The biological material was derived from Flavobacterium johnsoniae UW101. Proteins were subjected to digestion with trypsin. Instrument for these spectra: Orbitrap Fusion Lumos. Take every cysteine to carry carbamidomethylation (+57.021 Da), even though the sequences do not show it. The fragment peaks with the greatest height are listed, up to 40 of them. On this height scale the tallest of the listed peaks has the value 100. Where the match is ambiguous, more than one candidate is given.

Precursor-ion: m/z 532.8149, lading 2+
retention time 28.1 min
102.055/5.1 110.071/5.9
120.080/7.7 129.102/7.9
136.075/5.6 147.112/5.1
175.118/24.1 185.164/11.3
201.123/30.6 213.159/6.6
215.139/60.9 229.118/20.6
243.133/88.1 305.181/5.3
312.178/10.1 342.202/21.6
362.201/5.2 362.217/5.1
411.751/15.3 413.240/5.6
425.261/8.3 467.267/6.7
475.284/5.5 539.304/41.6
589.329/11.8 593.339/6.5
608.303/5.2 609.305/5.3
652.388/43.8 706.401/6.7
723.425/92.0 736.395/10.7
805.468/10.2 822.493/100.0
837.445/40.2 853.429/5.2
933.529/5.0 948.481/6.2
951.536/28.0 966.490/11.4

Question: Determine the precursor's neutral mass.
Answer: 1063.615 Da, from (m/z − 1.00728) × 2.

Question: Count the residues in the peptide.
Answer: 9 residues.

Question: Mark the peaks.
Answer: 102.06 (immonium E) | 110.07 (immonium H) | 175.12 (y1+) | 201.12 (int EV-CO) | 215.14 (a2+) | 229.12 (int EV) | 243.13 (b2+) | 312.18 (y2+) | 342.20 (b3+) | 362.22 (y6++) | 411.75 (y7++) | 413.24 (b4+) | 425.26 (y3+) | 467.27 (y8-H2O++) | 539.30 (y4+) | 652.39 (y5+) | 706.40 (y6-NH3+) | 723.43 (y6+) | 805.47 (y7-NH3+) | 822.49 (y7+) | 933.53 (y8-H2O+) | 951.54 (y8+)

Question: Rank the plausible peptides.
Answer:
* IEVAINLHR | 0.99

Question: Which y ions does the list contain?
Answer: y1, y2, y3, y4, y5, y6, y7 and y8.

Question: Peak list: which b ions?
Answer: b2, b3 and b4.

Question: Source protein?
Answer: Hypothetical lipoprotein (Fjoh_1874, A5FIR7), residues 221 to 229.